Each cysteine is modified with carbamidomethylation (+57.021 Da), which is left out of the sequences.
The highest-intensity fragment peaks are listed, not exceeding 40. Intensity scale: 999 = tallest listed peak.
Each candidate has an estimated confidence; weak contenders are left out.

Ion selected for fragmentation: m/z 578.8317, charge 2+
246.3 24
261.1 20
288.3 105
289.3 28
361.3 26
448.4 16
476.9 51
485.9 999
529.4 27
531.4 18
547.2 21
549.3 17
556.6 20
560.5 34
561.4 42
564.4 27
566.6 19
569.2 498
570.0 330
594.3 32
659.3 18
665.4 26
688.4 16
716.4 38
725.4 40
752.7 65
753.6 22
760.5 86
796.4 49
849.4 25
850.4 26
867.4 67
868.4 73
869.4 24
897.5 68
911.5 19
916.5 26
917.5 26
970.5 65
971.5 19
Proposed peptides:
1. VSPLTQAVDVK (very high)
Monoisotopic mass: 1155.6499 Da
Backbone bonds with an ion: 5 of 10
From protein: BPL/LPL catalytic domain-containing protein (A0A8W8IR56)
Position in protein: 43-53
Taxon: Magallana gigas
Precursor neutral mass: 1155.649 Da
Residues the ladder does not order: P3-L4, T5-V8, V10-K11
Labelled peaks:
- y2, 246.3
- y3, 361.3
- y9^2, 485.9
- y10^2, 529.4
- y7, 760.5
- b8, 796.4
- b9, 911.5
- y9, 970.5
- y9 M+1, 971.5

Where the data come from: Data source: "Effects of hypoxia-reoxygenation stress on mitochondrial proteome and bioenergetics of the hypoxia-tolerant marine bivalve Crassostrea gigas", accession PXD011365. The sample was sourced from Magallana gigas. Sample conditions: material: gill mitochondria; extract: phosphoprotein-enriched mitochondrial proteins. Digestion: trypsin. Fragments were measured at unit resolution, so match them within 0.5 m/z.